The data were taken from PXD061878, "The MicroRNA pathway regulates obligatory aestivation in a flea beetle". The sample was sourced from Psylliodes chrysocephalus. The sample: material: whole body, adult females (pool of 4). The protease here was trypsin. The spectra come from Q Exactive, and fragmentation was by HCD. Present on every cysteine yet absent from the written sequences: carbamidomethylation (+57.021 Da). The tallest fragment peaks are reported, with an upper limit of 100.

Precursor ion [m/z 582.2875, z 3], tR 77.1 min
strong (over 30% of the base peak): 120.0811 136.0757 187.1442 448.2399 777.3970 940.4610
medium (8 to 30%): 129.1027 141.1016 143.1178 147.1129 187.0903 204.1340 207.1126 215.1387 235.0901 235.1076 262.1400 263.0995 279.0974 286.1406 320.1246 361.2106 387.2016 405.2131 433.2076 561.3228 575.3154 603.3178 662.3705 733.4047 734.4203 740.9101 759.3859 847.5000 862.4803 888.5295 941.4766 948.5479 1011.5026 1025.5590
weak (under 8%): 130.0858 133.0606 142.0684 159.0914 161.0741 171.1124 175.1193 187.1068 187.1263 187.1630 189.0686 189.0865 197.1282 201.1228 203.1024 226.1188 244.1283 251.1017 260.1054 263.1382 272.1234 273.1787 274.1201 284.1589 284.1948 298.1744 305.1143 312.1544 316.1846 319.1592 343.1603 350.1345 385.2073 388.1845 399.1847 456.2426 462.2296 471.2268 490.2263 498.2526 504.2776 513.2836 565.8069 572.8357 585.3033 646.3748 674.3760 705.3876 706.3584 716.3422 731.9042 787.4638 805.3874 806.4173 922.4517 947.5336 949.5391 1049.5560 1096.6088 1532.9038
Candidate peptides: {"FDGILGMAYDTISVDK": "99%"}
Modified residues: none; Elemental formula: C78H121N17O26S; Precursor mass error: +1.0 ppm; Backbone bonds with an ion: 13 of 15
Ions assigned: 147.1129 -> y1, 262.1400 -> y2, 361.2106 -> y3, 448.2399 -> y4, 561.3228 -> y5, 662.3705 -> y6, 777.3970 -> y7, 940.4610 -> y8, 1011.5026 -> y9, 263.0995 -> b2, 320.1246 -> b3, 433.2076 -> b4, 603.3178 -> b6, 805.3874 -> b8, 129.1027 -> y1-H2O, 130.0858 -> y1-NH3, 244.1283 -> y2-H2O, 759.3859 -> y7-H2O, 922.4517 -> y8-H2O, 585.3033 -> b6-H2O, 716.3422 -> b7-H2O, 235.1076 -> a2, 405.2131 -> a4, 575.3154 -> a6, 143.1178 -> internal GI-CO, 161.0741 -> internal GM-CO, 171.1124 -> internal GI, 187.1068 -> internal SV, 187.1442 -> internal TI-CO, 189.0686 -> internal GM, 197.1282 -> internal TI-H2O, 201.1228 -> internal IS, 215.1387 -> internal TI, 251.1017 -> internal YD-CO, 260.1054 -> internal GMA, 279.0974 -> internal YD, 284.1948 -> internal GIL, 286.1406 -> internal DGI, 350.1345 -> internal AYD, 120.0811 -> Imm-F, 136.0757 -> Imm-Y